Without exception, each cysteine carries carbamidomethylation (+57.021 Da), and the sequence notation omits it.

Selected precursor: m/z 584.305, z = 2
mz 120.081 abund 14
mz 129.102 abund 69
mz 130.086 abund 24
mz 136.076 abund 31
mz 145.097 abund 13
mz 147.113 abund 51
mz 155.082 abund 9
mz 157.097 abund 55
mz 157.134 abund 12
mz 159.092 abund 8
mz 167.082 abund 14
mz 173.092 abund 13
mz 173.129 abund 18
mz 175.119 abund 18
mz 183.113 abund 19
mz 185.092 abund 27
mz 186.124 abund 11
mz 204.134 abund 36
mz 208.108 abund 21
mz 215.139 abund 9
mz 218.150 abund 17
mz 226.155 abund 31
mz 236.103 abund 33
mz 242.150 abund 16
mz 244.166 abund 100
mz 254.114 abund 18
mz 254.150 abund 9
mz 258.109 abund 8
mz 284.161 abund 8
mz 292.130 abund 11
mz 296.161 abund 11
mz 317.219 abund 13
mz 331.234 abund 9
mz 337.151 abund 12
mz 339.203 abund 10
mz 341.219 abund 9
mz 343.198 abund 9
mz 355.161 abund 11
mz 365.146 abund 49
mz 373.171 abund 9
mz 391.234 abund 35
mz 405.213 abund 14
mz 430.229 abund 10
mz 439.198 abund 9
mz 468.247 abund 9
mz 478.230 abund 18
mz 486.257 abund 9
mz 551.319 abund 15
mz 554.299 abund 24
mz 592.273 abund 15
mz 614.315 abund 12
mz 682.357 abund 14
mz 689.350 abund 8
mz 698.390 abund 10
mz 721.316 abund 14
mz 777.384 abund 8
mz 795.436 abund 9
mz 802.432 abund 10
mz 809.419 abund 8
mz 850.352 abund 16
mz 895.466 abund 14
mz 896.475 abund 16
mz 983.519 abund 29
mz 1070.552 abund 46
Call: PSSTLQYFPK
Match probability: 99%
Molecular formula: C55H82N12O16 | Theoretical neutral mass: 1166.5972 Da | Protein's organism: Homo sapiens | Observed mass: 1166.595 Da
Peak labels: y1 (147.113), y2 (244.166), y3 (391.234), y4 (554.299), y5 (682.357), y6 (795.436), y8 (983.519), y9 (1070.552), b2 (185.092), b4 (373.171), b5 (486.257), b6 (614.315), b7 (777.384), y1-18 (129.102), y1-17 (130.086), y2-18 (226.155), b2-18 (167.082), b3-18 (254.114), b4-18 (355.161), b5-18 (468.247), a2 (157.097), int. TL (215.139), int. LQ (242.150), int. QY (292.130), int. TLQ (343.198), int. LQY (405.213), int. STLQ (430.229), int. QYF (439.198), imm(F) (120.081), imm(Y) (136.076)

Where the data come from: The specimen is from Homo sapiens. The sample: clinical group: histologically normal; time: adult; material: CD4+ T cells; extract: basic reversed-phase peptide fractionation; method: basic reversed-phase fractionation, LTQ Orbitrap Elite; fraction: 12. The digestion used trypsin. Fragmentation = HCD.